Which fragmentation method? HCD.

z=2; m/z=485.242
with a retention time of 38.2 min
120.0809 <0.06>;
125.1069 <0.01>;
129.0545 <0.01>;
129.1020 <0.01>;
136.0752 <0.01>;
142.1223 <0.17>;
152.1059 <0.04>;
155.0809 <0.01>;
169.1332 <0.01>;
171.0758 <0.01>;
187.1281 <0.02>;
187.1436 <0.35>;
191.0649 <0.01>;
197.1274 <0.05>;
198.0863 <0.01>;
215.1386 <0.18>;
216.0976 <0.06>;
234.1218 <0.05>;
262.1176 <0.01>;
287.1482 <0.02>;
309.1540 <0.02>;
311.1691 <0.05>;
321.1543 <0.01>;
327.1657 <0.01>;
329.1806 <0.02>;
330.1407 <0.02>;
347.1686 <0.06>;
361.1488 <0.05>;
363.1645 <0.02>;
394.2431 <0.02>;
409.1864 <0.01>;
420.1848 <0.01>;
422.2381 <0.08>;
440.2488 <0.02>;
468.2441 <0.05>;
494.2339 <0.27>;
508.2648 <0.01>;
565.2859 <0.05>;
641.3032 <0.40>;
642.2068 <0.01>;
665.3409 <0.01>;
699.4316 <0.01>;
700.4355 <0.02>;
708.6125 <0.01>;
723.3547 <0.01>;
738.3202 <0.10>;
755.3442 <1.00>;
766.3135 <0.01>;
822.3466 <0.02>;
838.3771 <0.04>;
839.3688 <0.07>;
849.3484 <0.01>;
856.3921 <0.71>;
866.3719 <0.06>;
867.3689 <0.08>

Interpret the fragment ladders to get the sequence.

Precursor m/z 485.242, charge 2+, neutral mass 968.469 Da.

y ladder (C-terminus first), start = water + proton (19.018):
y2 191.0649: +172.0471 = a gap that may be D + G (this step gives no order)
y3 347.1686: +156.1037 = R
y4 494.2339: +147.0653 = F
y5 641.3032: +147.0693 = F
y6 755.3442: +114.0410 = N
y7 856.3921: +101.0479 = T
Step from the last y ion to MH+: 113.08 = L/I

b ladder (N-terminus first), start = proton (1.007):
b2 215.1386: +214.1313 = a gap that may be L/I + T (this step gives no order)
b3 329.1806: +114.0420 = N

Together the steps give LTNFFR[gap 172.0471], with each open stretch written as its mass. L stands for leucine or isoleucine, which have the same mass.

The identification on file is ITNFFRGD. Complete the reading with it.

- GD: calculated 172.048, observed 172.0471
The whole peptide comes to 968.472 Da, against 968.469 measured.

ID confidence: 99%
Annotation: 120.0809: imm F, 187.1436: a_2, 191.0649: y_2, 197.1274: b_2-H2O, 198.0863: internal-TN-H2O, 215.1386: b_2, 216.0976: internal-TN, 234.1218: internal-NF-CO, 262.1176: internal-NF, 311.1691: b_3-H2O, 321.1543: y_5++, 329.1806: b_3, 330.1407: y_3-NH3, 347.1686: y_3, 363.1645: internal-TNF, 409.1864: internal-NFF, 420.1848: y_7-NH3++, 494.2339: y_4, 508.2648: internal-FFRG, 565.2859: internal-NFFR, 641.3032: y_5, 738.3202: y_6-NH3, 755.3442: y_6, 838.3771: y_7-H2O, 839.3688: y_7-NH3, 856.3921: y_7